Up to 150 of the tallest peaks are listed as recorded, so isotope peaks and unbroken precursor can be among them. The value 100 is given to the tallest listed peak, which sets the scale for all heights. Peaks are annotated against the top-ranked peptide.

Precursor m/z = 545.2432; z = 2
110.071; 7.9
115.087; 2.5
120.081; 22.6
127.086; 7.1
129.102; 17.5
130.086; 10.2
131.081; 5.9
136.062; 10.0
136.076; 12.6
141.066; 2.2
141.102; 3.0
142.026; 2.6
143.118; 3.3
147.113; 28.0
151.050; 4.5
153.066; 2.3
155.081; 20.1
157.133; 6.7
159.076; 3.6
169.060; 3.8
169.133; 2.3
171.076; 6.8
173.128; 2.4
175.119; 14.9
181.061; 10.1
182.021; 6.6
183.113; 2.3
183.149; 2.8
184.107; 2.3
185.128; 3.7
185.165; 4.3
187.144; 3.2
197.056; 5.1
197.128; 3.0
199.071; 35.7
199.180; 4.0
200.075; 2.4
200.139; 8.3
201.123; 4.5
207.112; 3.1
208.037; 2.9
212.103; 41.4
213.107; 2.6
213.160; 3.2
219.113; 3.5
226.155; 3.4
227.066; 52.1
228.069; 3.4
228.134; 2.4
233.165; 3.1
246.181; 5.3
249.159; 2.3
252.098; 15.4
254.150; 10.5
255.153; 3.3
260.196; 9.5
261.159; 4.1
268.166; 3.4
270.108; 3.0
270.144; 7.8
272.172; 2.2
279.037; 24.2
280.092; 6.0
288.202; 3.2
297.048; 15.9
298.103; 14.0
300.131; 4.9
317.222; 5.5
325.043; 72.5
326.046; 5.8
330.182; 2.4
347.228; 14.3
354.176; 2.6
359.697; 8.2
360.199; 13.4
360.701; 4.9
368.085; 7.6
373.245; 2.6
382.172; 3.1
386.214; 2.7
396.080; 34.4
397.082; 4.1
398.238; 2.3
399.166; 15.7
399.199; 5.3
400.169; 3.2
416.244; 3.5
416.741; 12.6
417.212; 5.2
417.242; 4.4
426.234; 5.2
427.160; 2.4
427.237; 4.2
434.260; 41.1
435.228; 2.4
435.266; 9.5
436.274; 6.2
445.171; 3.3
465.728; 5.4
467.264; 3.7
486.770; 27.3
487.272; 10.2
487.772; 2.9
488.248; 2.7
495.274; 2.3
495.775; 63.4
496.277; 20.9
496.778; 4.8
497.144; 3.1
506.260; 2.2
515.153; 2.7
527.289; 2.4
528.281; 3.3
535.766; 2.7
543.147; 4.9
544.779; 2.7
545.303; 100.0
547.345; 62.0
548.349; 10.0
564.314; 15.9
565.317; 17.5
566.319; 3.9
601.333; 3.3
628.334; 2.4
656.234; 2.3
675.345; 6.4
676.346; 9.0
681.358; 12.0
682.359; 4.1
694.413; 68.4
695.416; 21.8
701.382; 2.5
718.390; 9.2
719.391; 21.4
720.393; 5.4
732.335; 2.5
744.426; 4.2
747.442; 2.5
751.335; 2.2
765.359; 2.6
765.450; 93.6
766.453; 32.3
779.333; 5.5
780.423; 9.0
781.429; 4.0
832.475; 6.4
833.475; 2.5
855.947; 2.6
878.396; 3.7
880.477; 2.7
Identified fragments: 147.113 -> y1; 260.196 -> y2; 347.228 -> y3; 434.260 -> y4; 547.345 -> y5; 694.413 -> y6; 765.450 -> y7; 880.477 -> y8; 325.043 -> b2; 396.080 -> b3; 543.147 -> b4; 656.234 -> b5; 129.102 -> y1-H2O; 130.086 -> y1-NH3; 747.442 -> y7-H2O; 227.066 -> b2-H3PO4; 298.103 -> b3-H3PO4; 445.171 -> b4-H3PO4; 182.021 -> a1; 297.048 -> a2; 368.085 -> a3; 515.153 -> a4; 173.128 -> int. LS-CO; 183.113 -> int. LS-H2O; 201.123 -> int. LS; 219.113 -> int. AF; 233.165 -> int. FL-CO; 261.159 -> int. FL; 120.081 -> F immonium; 228.069 -> b2-H3PO4 M+1; 326.046 -> b2 M+1; 397.082 -> b3 M+1; 435.266 -> y4 M+1; 548.349 -> y5 M+1; 695.416 -> y6 M+1; 766.453 -> y7 M+1
Suggested sequence: [Acetyl]-S[Phospho]DAFLSSIK - confident
Modified residues: acetylation on the N-terminus and phosphorylation on S1
Theoretical neutral mass: 1088.4791 Da
Error: -6.7 ppm
Matched intensity: 44%
Backbone bonds with an ion: 8 of 8
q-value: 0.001
Source protein: Nitroreductase domain-containing protein (PA2575, Q9I0R1)
Taxon: Pseudomonas aeruginosa
Observed mass: 1088.472 Da
Order taken from the database: none

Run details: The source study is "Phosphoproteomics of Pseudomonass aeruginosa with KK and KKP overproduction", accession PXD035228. The sample was sourced from Pseudomonas aeruginosa PAO1. LB cultures with L-arabinose induction; urea lysis, trypsin digestion, reduction/alkylation, phosphopeptide enrichment; nano-LC (EASY-nLC 1000, 15 cm C18) with data-dependent MS/MS on Q Exactive Plus/HF; MaxQuant search. Proteins were subjected to digestion with trypsin. Setup: Q Exactive HF, HCD.